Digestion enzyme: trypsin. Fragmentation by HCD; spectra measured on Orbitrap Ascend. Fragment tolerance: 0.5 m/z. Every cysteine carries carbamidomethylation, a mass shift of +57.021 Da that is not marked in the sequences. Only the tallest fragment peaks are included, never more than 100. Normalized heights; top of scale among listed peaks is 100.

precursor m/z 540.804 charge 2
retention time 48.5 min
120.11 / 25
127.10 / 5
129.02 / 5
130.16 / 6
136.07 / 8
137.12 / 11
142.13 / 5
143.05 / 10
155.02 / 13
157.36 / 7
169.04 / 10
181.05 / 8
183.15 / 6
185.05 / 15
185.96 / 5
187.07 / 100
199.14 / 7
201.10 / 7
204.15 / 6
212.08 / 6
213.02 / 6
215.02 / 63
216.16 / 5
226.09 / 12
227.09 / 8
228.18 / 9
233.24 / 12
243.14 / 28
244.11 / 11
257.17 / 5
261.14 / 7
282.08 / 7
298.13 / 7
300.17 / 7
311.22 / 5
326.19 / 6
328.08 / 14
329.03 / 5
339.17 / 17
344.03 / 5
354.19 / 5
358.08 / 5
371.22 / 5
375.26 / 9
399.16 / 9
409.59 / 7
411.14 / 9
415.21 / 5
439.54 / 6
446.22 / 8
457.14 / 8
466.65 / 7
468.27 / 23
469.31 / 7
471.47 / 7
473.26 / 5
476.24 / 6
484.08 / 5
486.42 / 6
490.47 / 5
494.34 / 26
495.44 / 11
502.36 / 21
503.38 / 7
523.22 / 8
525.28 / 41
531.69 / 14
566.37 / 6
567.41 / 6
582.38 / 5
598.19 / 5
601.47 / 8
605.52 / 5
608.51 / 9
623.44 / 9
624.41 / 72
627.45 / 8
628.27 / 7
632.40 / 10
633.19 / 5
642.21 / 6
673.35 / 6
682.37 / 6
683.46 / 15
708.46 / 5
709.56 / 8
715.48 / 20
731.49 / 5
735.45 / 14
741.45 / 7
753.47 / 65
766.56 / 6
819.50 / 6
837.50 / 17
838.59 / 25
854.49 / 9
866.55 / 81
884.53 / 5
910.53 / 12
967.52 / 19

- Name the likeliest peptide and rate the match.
  DVLEVGELAK[Label:13C(6)15N(2)]
Chance of being right: 99%

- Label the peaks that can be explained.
  137.12 (y1-H2O); 155.02 (y1); 187.07 (a2); 215.02 (b2); 226.09 (y2); 300.17 (a3); 328.08 (b3); 339.17 (y3); 457.14 (b4); 468.27 (y4); 469.31 (y4 iso1); 525.28 (y5); 531.69 (precursor-H2O²⁺); 624.41 (y6); 753.47 (y7); 866.55 (y8)

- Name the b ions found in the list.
  b2, b3 and b4.

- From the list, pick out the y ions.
  y1, y2, y3, y4, y5, y6, y7 and y8.

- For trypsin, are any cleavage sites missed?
  None.